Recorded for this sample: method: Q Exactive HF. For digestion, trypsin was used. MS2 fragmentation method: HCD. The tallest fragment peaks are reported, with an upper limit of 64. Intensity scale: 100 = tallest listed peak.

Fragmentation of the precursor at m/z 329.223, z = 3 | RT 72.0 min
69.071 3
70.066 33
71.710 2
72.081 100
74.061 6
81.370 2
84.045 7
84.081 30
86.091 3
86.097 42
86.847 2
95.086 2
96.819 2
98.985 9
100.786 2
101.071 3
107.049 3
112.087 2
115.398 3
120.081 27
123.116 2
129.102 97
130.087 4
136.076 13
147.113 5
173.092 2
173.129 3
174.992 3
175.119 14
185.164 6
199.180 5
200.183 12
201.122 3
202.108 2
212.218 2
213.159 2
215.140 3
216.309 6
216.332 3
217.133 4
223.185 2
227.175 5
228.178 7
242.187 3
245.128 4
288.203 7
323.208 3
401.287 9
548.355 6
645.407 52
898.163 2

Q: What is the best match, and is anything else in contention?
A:
  VLKPFLLR - very strong

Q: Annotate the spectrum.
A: [(70.066, "imm P"), (72.081, "imm V"), (84.081, "imm K-17"), (86.097, "imm L/I"), (112.087, "imm R-17"), (120.081, "imm F"), (175.119, "y1"), (185.164, "a2"), (199.180, "int. LL-28"), (213.159, "b2"), (217.133, "int. PF-28"), (227.175, "int. LL"), (242.187, "int. LK"), (245.128, "int. PF"), (288.203, "y2"), (323.208, "y5(2+)"), (401.287, "y3"), (548.355, "y4"), (645.407, "y5")]